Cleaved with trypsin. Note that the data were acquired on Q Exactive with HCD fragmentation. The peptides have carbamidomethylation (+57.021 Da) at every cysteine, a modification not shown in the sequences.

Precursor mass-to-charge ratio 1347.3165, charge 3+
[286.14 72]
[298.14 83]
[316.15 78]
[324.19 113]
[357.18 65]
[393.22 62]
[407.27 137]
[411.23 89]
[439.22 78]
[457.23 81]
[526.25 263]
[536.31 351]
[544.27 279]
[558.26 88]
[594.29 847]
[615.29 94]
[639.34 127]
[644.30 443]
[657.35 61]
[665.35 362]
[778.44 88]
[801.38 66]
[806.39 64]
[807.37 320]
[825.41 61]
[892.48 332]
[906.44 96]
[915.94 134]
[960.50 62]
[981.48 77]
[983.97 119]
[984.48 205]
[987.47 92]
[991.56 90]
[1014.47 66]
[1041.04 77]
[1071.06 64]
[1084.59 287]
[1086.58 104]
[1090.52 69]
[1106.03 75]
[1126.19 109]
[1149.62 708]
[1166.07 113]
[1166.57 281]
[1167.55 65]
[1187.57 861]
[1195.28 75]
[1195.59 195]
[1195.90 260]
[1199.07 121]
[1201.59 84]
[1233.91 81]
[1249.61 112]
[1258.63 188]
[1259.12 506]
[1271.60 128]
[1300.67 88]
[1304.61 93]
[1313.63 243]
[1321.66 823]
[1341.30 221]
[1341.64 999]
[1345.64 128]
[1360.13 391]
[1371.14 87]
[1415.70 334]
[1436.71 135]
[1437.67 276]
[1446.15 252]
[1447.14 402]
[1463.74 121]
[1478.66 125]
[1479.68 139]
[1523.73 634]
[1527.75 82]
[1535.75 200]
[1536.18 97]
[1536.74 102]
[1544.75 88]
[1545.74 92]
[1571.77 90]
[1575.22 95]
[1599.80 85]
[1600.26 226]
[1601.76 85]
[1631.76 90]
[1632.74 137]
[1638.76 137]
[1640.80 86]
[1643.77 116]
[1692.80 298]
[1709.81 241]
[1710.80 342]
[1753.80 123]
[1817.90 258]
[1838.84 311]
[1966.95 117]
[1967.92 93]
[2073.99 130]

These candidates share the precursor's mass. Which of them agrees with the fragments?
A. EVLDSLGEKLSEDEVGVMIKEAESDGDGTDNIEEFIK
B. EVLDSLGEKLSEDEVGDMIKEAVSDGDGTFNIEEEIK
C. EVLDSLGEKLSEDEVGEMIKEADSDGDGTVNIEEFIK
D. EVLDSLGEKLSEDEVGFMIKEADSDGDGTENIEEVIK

Answer: C

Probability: 99%
Labelled peaks:
- 286.14: internal EVG
- 298.14: internal LDS-18
- 316.15: internal LDS
- 324.19: b3-18
- 357.18: internal NIE
- 407.27: y3
- 439.22: b4-18
- 457.23: b4
- 526.25: b5-18
- 536.31: y4
- 544.27: b5
- 639.34: b6-18
- 657.35: b6
- 665.35: y5
- 778.44: y6
- 825.41: b8-18
- 892.48: y7
- 906.44: b17-18^2
- 983.97: y18^2
- 991.56: y8
- 1084.59: b10
- 1106.03: y20^2
- 1149.62: y10
- 1166.07: b21^2
- 1166.57: b21^2+i
- 1199.07: y22^2
- 1201.59: b22^2
- 1259.12: b23^2
- 1300.67: b12
- 1304.61: y12-17
- 1321.66: y12
- 1341.30: p-18^3
- 1341.64: p-17^3
- 1360.13: b25^2
- 1415.70: b13
- 1436.71: y13
- 1446.15: b27^2
- 1478.66: y27^2
- 1523.73: y14
- 1544.75: b14
- 1545.74: b14+i
- 1631.76: b31^2
- 1638.76: y15
- 1643.77: b15
- 1709.81: y16
- 1710.80: y16+i
- 1838.84: y17
- 1966.95: y18
- 2073.99: b19